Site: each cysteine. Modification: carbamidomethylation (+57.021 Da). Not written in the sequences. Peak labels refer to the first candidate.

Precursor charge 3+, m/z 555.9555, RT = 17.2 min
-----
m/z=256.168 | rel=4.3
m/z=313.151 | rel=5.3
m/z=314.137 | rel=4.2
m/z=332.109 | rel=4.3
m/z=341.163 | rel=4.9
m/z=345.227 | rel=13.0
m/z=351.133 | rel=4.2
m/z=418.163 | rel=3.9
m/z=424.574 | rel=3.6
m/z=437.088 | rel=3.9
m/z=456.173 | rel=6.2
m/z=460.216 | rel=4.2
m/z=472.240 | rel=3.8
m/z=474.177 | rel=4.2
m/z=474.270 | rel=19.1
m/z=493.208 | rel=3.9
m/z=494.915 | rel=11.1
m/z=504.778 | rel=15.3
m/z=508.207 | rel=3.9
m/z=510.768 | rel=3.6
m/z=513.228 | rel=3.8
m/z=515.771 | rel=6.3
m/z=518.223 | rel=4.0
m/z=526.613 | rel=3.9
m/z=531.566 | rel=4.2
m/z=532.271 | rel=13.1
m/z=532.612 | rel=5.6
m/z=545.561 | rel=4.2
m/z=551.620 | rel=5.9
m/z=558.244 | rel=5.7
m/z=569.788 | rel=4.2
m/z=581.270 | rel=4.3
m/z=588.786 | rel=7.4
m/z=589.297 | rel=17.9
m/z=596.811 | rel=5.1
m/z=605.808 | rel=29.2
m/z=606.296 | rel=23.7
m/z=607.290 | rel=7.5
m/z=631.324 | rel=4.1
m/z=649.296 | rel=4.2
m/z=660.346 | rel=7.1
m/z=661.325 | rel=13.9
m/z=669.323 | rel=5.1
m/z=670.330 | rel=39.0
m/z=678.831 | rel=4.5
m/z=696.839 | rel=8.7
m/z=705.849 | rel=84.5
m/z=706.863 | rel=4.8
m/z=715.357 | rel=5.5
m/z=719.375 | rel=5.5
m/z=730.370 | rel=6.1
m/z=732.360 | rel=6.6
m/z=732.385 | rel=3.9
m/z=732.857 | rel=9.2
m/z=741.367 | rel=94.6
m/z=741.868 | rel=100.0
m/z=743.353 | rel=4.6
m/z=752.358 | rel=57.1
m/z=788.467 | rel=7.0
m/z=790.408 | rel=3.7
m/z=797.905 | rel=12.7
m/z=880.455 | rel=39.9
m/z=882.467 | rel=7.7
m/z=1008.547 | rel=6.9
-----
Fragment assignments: y3 345.23 | y4 474.27 | y5 589.30 | y6 752.36 | y7 880.46 | y8 1008.55 | y8++ 504.78 | y10++ 605.81 | y11++ 670.33 | y12++ 705.85 | y13++ 741.37 | y14++ 797.91 | b3 256.17 | b12++ 661.33 | y10-H2O++ 596.81 | y12-H2O++ 696.84 | y13-H2O++ 732.36 | y13-NH3++ 732.86 | int ESD 332.11 | y13++ isotope 741.87
Potential peptides:
1. ALAAESDKKYDEVAR: 99%
PTMs: none
Precursor error: +4.6 ppm
Matched intensity: 70%
Cleavages seen: 11 of 14
Precursor neutral mass: 1664.845 Da
Order taken from the database: S6-D7, V13-R15

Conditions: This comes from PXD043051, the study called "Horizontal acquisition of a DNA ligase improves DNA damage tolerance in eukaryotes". The material is from Adineta vaga. Conditions of this sample: material: whole animal soluble protein extract. Proteolytic enzyme: trypsin. The mass spectrometer used for acquisition was timsTOF Pro.